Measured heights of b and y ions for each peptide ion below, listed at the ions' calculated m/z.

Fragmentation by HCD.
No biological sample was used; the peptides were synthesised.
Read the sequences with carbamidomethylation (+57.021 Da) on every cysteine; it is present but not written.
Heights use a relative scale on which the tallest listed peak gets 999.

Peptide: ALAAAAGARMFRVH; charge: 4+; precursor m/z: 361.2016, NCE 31
156.077|283 y1
185.128|175 b2
255.145|36 y2
256.166|27 b3
348.855|14 y9(3+)
372.535|11 y10(3+)
396.214|10 y11(3+)
411.246|18 y3
423.232|6 y6(2+)
458.750|15 y7(2+)
487.261|246 y8(2+)
516.276|10 b11(2+)
522.780|539 y9(2+)
526.298|54 b7
558.298|999 y10(2+)
593.817|484 y11(2+)
594.327|262 b12(2+)
629.335|95 y12(2+)
689.355|41 y5
916.493|8 y7

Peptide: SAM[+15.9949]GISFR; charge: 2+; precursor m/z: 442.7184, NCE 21
159.076|234 b2
175.119|29 y1
306.112|133 b3
322.187|36 y2
363.133|88 b4
363.684|999 y6(2+)
399.202|164 y7(2+)
409.219|436 y3
476.217|72 b5
522.303|98 y4
563.249|10 b6
579.325|829 y5
710.318|2 b7
726.360|419 y6
797.397|7 y7

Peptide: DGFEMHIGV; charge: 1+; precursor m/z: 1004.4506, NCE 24
425.251|175 y4
449.167|13 b4
556.291|83 y5
580.207|27 b5
685.334|17 y6
717.266|515 b6
830.350|999 b7
832.402|15 y7
887.372|144 b8
889.424|118 y8

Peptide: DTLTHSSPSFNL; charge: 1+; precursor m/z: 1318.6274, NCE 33
217.082|51 b2
246.145|59 y2
330.166|61 b3
393.213|65 y3
431.214|212 b4
568.273|818 b5
577.298|522 y5
655.305|999 b6
664.330|205 y6
742.337|808 b7
751.362|46 y7
839.389|52 b8
888.421|475 y8
926.421|107 b9
989.469|183 y9
1073.490|128 b10
1102.553|47 y10
1187.533|196 b11
1203.600|51 y11

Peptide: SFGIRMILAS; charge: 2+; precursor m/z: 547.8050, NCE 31
106.050|335 y1
177.087|430 y2
235.108|181 b2
290.171|36 y3
292.129|67 b3
345.702|44 y6(2+)
346.681|58 b6(2+)
402.244|17 y7(2+)
403.223|64 b7(2+)
405.213|6 b4
459.765|32 b8(2+)
495.284|23 b9(2+)
561.314|84 b5
690.397|101 y6
692.355|221 b6
803.481|40 y7
805.439|780 b7
860.502|618 y8
918.523|999 b8
989.560|293 b9
1007.571|8 y9

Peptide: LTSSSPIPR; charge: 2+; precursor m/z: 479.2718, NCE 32
175.119|27 y1
215.139|291 b2
241.658|77 y4(2+)
272.172|152 y2
285.174|38 y5(2+)
302.171|8 b3
328.690|2 y6(2+)
385.256|26 y3
389.203|3 b4
422.730|4 y8(2+)
476.235|3 b5
482.309|497 y4
569.341|204 y5
573.288|4 b6
656.373|233 y6
743.405|999 y7
783.425|1 b8
844.452|236 y8

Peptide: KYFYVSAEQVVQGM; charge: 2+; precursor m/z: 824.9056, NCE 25
150.058|246 y1
207.080|157 y2
292.166|50 b2
335.138|999 y3
434.207|363 y4
439.234|134 b3
494.742|81 b8(2+)
533.275|104 y5
558.772|351 b9(2+)
602.297|207 b4
608.306|562 b10(2+)
657.840|249 b11(2+)
661.334|62 y6
701.366|719 b5
721.869|161 b12(2+)
750.380|361 b13(2+)
788.398|135 b6
859.435|155 b7
861.413|60 y8
948.445|174 y9
988.477|283 b8
1116.536|561 b9
1215.604|838 b10
1314.673|860 b11
1442.731|42 b12

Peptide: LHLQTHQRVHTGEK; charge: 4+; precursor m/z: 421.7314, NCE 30
147.113|441 y1
251.150|999 b2
333.177|167 y3
364.528|147 y9(3+)
434.225|213 y4
470.257|111 b12(3+)
477.759|350 y8(2+)
478.592|868 y12(3+)
524.278|867 y13(3+)
546.289|200 y9(2+)
596.813|690 y10(2+)
660.842|362 y11(2+)
717.384|248 y12(2+)

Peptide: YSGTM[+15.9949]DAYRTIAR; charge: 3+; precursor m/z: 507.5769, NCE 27
175.119|17 y1
246.156|4 y2
251.103|148 b2
308.124|3 b3
308.698|5 y5(2+)
359.240|3 y3
390.230|8 y6(2+)
409.172|3 b4
425.748|73 y7(2+)
460.288|7 y4
483.262|35 y8(2+)
556.779|72 y9(2+)
607.303|73 y10(2+)
635.814|978 y11(2+)
679.330|999 y12(2+)

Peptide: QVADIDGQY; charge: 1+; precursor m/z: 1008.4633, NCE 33
182.081|30 y1
228.134|643 b2
299.171|305 b3
310.140|106 y2
367.161|47 y3
414.198|999 b4
527.282|128 b5
642.309|62 b6
699.331|78 b7
827.389|54 b8

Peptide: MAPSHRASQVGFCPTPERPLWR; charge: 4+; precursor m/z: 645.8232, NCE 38
175.119|451 y1
203.085|149 b2
364.222|164 y5(2+)
477.269|158 y7(2+)
527.793|40 y8(2+)
571.335|198 y4
576.320|576 y9(2+)
656.335|317 y10(2+)
686.355|78 y17(3+)
729.869|152 y11(2+)
732.041|216 y18(3+)
758.380|669 y12(2+)
761.052|614 y19(3+)
793.403|999 y20(3+)
807.914|156 y13(2+)
814.377|26 b15(2+)
817.082|190 y21(3+)
838.399|29 b8
871.943|29 y14(2+)
915.459|72 y15(2+)
950.978|133 y16(2+)
953.532|53 y7
1054.002|31 b19(2+)
1151.632|51 y9

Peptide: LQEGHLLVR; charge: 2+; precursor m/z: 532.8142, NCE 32
175.119|869 y1
242.150|371 b2
274.187|86 y2
319.211|55 y5(2+)
347.722|51 y6(2+)
371.193|45 b3
387.271|158 y3
412.243|120 y7(2+)
428.214|12 b4
476.272|159 y8(2+)
500.355|186 y4
565.273|56 b5
637.414|127 y5
678.357|42 b6
694.436|453 y6
791.441|26 b7
823.478|999 y7
890.509|22 b8
951.537|91 y8

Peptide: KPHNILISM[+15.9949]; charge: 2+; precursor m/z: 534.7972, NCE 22
166.053|312 y1
226.155|287 b2
253.085|999 y2
352.216|30 b6(2+)
363.214|36 b3
366.169|162 y3
408.758|62 b7(2+)
452.274|82 b8(2+)
477.257|21 b4
479.253|68 y4
590.341|88 b5
592.337|23 y5
703.425|219 b6
706.380|21 y6
816.509|765 b7
843.439|222 y7
903.541|215 b8
940.492|10 y8

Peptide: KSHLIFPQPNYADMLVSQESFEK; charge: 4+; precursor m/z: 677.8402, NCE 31
147.113|330 y1
177.100|90 b3(2+)
276.155|100 y2
423.224|121 y3
476.274|145 b8(2+)
510.256|261 y4
579.361|292 b5
581.822|90 b10(2+)
639.298|411 y5
663.354|157 b11(2+)
726.430|252 b6
756.386|773 b13(2+)
767.357|152 y6
821.906|401 b14(2+)
854.389|999 y7
878.448|210 b15(2+)
951.541|248 b8
953.457|511 y8